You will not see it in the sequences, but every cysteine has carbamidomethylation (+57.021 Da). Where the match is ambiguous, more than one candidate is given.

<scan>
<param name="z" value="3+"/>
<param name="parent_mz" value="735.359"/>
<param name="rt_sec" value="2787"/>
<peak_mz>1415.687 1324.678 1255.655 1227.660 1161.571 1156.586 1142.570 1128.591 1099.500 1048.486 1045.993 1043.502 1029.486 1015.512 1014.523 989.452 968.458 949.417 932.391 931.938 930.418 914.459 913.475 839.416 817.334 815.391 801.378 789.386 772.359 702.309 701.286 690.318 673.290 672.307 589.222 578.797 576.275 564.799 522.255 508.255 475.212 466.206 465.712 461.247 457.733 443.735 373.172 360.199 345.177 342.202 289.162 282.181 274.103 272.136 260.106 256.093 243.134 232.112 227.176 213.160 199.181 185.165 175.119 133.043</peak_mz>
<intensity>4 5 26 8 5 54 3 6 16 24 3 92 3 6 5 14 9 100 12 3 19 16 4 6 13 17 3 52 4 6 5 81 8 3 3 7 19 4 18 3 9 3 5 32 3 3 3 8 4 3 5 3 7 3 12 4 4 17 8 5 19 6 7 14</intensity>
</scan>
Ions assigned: 175.119 = y1 +R; 289.162 = y2 +N; 360.199 = y3 +A; 461.247 = y4 +T; 576.275 = y5 +D; 690.318 = y6 +N; 789.386 = y7 +V; 949.417 = y8 +C; 475.212 = y8^2+; 1048.486 = y9 +V; 1161.571 = y10 +L; 931.938 = y16^2+; 989.452 = y17^2+ +D; 1045.993 = y18^2+ +I; 227.176 = b2 +II; 342.202 = b3 +D; 815.391 = b7; 914.459 = b8 +V; 457.733 = b8^2+; 1043.502 = b9 +E; 522.255 = b9^2+; 1156.586 = b10 +L; 578.797 = b10^2+; 1255.655 = b11 +V; 1415.687 = b12 +C; 272.136 = y2-17; 672.307 = y6-18; 673.290 = y6-17; 772.359 = y7-17; 932.391 = y8-17; 466.206 = y8-18^2+; 199.181 = a2; 1015.512 = a9; 1128.591 = a10; 1227.660 = a11; 185.165 = internal LV-28; 213.160 = internal LV; 232.112 = internal VC-28; 243.134 = internal EL; 260.106 = internal VC; 133.043 = imm(C(cam))
Proposed peptides:
#1 IIDSRDDVELVCVNDTANR (confident, 99%)
PTMs: only the fixed ones
Calculated mass: 2203.0539 Da
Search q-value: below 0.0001
Protein match: Glyceraldehyde-3-phosphate dehydrogenase (gapA, A0AA86AL51)
Location: 20-38
Order not shown by the fragments: S4-D7
Another precursor seems to contribute: ASDVMEYDSDIVK (2+), giving 274.103 = b3; 373.172 = b4; 839.416 = y7; 968.458 = y8; 1099.500 = y9

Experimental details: Organisms in this study: Sulfurospirillum multivorans and Sulfurospirillum cavolei NBRC 109482. Sample conditions: material: cells; extract: crude extract, short SDS gel cleanup. The protease here was trypsin. Mass spectrometer: Orbitrap Fusion. Fragmentation method: HCD.